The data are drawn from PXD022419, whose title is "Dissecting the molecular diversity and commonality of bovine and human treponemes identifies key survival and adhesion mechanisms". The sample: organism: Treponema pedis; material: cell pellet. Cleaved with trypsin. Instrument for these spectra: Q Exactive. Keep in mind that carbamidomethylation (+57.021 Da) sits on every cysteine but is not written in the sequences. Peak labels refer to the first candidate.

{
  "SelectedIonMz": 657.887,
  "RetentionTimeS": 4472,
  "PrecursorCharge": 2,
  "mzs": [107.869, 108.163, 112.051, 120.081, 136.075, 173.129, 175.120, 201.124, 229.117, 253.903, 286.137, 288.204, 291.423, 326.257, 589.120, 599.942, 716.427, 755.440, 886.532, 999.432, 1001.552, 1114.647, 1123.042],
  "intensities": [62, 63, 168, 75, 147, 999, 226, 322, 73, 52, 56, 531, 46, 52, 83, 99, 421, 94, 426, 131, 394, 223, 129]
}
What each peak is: 175.12 (y1), 288.20 (y2), 716.43 (y6), 886.53 (y8), 1001.55 (y9), 1114.65 (y10), 201.12 (b2), 173.13 (a2), 229.12 (internal-LD)
Peptide candidates:
  SILDGLSILDIR [0.99]
Modifications: none
Chemical formula: C58H103N15O19
Calculated mass: 1313.7555 Da
Backbone bonds with an ion: 6 of 11